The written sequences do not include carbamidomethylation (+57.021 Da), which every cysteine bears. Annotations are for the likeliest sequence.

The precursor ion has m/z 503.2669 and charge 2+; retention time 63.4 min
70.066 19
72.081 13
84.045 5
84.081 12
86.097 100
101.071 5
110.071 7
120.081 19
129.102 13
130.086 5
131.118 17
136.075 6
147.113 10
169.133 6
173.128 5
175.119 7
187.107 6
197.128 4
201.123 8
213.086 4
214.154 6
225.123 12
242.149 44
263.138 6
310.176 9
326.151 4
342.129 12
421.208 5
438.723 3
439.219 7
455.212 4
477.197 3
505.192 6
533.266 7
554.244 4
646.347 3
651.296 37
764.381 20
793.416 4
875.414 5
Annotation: [(147.113, "y1"), (310.176, "y2"), (439.219, "y3"), (554.244, "y4"), (651.296, "y5"), (326.151, "y5^2"), (764.381, "y6"), (242.149, "b2"), (129.102, "y1-H2O"), (130.086, "y1-NH3"), (421.208, "y3-H2O"), (875.414, "y7-NH3"), (225.123, "b2-NH3"), (214.154, "a2"), (213.086, "int PD"), (342.129, "int PDE"), (455.212, "int IPDE"), (505.192, "int PDEY"), (70.066, "imm(P)"), (84.045, "imm(E-H2O)"), (84.081, "imm(K-NH3)"), (86.097, "imm(L/I)"), (101.071, "imm(Q)"), (136.075, "imm(Y)")]
Best match: IQIPDEYK
Estimated probability: 0.99
Mods: none
Elemental formula: C46H72N10O15
Mass error: +1.4 ppm
Explained intensity: 75%
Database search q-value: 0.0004
Peptide ends: one end was not made by the enzyme

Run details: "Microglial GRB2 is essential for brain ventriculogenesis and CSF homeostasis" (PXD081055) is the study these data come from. The sample was sourced from Mus musculus. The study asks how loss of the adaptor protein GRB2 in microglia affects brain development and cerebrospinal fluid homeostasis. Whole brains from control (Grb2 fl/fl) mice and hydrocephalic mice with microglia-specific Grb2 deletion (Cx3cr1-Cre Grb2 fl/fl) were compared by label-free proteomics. The sample: material: whole brain; genotype: microglia-specific Grb2 knockout (Cx3cr1-Cre Grb2 fl/fl); health: hydrocephalus. Proteins were digested with trypsin. The instrument in this experiment was Q Exactive Plus; ions were fragmented by HCD.